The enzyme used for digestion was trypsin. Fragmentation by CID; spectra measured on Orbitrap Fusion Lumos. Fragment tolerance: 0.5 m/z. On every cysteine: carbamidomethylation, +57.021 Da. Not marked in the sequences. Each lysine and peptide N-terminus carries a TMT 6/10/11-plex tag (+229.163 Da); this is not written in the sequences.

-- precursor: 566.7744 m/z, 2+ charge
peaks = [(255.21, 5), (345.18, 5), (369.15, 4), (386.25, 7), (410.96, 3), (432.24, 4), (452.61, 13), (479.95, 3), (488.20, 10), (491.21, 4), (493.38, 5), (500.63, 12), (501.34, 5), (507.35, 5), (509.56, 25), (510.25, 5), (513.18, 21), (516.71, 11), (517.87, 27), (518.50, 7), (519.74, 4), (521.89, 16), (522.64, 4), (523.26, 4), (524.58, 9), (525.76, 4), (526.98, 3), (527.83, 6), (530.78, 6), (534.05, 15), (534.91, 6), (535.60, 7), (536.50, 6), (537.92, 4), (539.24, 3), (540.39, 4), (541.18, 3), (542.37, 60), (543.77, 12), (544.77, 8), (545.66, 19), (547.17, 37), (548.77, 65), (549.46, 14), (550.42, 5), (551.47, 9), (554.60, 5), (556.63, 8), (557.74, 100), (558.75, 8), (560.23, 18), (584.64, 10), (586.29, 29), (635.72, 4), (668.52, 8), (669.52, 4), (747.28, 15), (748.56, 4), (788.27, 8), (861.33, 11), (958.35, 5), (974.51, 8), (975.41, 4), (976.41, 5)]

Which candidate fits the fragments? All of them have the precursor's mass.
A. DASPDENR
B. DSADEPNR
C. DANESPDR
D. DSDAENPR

(D)
Ion matches (b and y): 3 for A, 6 for B, 3 for C and 9 for D.

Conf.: 0.98
Fragment annotation: 345.18 (b1); 369.15 (y3-NH3); 386.25 (y3); 432.24 (b2); 547.17 (b3); 557.74 (prec-H2O^2); 586.29 (y5); 747.28 (b5); 788.27 (y7); 861.33 (b6); 958.35 (b7)